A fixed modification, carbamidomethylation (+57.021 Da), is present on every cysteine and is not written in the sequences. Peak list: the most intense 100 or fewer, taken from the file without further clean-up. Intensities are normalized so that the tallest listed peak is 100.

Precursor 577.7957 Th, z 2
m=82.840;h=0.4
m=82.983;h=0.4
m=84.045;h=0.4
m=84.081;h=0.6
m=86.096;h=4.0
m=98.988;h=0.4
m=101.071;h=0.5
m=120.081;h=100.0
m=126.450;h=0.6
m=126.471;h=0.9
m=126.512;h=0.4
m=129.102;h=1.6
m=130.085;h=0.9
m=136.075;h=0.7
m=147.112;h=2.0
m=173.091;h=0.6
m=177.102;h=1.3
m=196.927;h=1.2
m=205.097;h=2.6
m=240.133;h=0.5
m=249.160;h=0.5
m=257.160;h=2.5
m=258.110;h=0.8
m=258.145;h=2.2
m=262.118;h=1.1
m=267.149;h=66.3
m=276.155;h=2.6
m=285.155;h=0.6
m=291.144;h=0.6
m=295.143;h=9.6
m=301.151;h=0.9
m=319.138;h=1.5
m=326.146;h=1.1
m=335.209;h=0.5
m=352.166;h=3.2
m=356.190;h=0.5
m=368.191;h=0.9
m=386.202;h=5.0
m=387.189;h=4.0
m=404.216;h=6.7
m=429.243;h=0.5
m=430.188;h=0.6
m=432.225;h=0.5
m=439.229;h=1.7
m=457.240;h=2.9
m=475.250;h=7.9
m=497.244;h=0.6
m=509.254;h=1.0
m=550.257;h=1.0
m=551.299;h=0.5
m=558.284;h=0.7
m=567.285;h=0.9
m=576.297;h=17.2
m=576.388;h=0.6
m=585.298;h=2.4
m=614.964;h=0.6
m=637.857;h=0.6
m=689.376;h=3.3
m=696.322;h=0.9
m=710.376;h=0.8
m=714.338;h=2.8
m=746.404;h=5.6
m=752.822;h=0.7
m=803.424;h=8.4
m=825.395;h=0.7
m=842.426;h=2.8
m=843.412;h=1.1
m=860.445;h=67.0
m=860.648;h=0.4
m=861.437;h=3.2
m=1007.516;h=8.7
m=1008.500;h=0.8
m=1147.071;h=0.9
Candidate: FFGGGITAQEK 99%
PTMs: none; Chemical formula: C53H79N13O16; Monoisotopic mass: 1153.5768 Da; Mass error: +0.1 ppm; Intensity explained: 85%; Bonds covered: 9 of 10; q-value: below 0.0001; From protein: Beta-catenin-like protein 1 N-terminal domain-containing protein (SMACR_08676, A0A8S8ZMN8); Organism: Sordaria macrospora
Marked peaks:
y1	147.112
y2	276.155
y3	404.216
y4	475.250
y6	689.376
y7	746.404
y8	803.424
y9	860.445
y10	1007.516
b2	295.143
b3	352.166
y1-H2O	129.102
y1-NH3	130.085
y2-H2O	258.145
y3-H2O	386.202
y3-NH3	387.189
y4-H2O	457.240
y5-H2O	558.284
y9-NH3	843.412
a2	267.149
int TA	173.091
int FG-CO	177.102
int FG	205.097
int FGG	262.118
int GGGI	285.155
int TAQ	301.151
int FGGG	319.138
imm(E-H2O)	84.045
imm(K-NH3)	84.081
imm(L/I)	86.096
imm(Q)	101.071
imm(F)	120.081

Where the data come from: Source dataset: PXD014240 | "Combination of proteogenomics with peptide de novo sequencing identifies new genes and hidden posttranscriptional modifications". Sample origin: Sordaria macrospora. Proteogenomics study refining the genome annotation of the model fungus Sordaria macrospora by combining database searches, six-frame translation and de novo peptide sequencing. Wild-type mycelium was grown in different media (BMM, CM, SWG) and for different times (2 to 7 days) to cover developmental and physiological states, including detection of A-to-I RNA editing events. Sample details: strain: R19027 (wild type); genotype: wild type; genome: PRJNA391581; material: mycelium; time: 7 days; medium: BMM liquid medium; method: trypsin digestion, pH 8. The protease here was trypsin.